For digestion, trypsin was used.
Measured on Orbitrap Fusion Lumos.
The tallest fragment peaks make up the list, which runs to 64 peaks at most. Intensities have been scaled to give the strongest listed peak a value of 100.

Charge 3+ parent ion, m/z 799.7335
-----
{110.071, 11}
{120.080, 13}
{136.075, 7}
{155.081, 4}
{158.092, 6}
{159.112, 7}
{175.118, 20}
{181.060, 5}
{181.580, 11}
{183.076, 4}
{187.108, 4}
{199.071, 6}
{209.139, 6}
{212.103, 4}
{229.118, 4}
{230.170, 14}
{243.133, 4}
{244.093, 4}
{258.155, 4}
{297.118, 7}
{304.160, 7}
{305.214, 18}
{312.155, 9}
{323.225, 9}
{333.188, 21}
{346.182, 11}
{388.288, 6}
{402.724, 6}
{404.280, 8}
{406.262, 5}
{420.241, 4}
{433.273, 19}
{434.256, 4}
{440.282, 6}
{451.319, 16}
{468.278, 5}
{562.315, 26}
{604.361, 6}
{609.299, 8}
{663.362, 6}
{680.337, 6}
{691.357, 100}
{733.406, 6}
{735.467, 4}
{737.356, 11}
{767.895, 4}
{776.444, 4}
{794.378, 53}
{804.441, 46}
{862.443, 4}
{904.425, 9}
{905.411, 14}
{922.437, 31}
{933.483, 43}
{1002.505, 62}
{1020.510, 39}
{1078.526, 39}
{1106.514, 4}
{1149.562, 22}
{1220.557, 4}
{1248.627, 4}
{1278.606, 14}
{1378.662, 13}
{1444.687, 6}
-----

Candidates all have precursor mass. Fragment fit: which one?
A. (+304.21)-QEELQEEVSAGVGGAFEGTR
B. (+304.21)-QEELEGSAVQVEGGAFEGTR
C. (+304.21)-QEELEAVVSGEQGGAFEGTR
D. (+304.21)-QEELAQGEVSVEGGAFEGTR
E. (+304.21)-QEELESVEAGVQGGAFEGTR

Best fit: E
Matching b and y ions: 10 for A, 11 for B, 12 for C, 10 for D and 17 for E.

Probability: 99%
Fragment matches: y1 175.118; y3 333.188; y5 609.299; y6 680.337; y7 737.356; y8 794.378; y9 922.437; y11 1078.526; y12 1149.562; y13 1278.606; b1 433.273; b2 562.315; b3 691.357; b4 804.441; b5 933.483; b6 1020.510; b8 1248.627; y1-NH3 158.092; y2-H2O 258.155; y9-H2O 904.425; y9-NH3 905.411; b6-H2O 1002.505; a3 663.362; a4 776.444; internal SV-CO 159.112; internal SV 187.108; internal VE 229.118; internal EL 243.133; imm. F 120.080; cleaved tag 305.214